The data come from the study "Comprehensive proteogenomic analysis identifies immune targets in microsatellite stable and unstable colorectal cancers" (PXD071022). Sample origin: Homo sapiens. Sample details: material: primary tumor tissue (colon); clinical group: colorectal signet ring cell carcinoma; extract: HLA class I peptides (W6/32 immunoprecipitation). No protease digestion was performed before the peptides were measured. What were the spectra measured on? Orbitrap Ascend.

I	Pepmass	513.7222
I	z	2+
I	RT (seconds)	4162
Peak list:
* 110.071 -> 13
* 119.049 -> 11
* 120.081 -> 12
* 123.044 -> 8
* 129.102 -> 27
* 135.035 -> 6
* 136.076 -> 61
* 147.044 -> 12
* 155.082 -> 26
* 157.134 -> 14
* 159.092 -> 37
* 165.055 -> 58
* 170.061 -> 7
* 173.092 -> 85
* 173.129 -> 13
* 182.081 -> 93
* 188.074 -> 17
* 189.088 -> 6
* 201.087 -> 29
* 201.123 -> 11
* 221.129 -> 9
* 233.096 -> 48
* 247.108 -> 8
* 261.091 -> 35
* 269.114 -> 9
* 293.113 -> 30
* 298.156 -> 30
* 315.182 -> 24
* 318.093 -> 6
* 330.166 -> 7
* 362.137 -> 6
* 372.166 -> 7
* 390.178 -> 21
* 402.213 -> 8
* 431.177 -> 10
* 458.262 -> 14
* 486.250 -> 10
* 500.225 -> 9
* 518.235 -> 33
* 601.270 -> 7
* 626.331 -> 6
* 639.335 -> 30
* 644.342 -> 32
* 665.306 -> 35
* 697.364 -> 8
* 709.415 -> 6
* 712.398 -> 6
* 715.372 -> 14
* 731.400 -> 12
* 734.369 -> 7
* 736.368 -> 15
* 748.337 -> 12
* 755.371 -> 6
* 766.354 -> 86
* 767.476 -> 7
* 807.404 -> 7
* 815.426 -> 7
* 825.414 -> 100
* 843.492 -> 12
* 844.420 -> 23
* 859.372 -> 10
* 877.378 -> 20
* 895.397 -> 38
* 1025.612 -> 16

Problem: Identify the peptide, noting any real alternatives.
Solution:
* METFGAHSF - very high

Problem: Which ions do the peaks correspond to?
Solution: 110.071 -> imm(H), 120.081 -> imm(F), 233.096 -> a2, 261.091 -> b2, 362.137 -> b3, 372.166 -> y3-H2O, 390.178 -> y3, 500.225 -> y5-H2O, 518.235 -> y5, 665.306 -> y6, 748.337 -> y7-H2O, 766.354 -> y7, 877.378 -> y8-H2O, 895.397 -> y8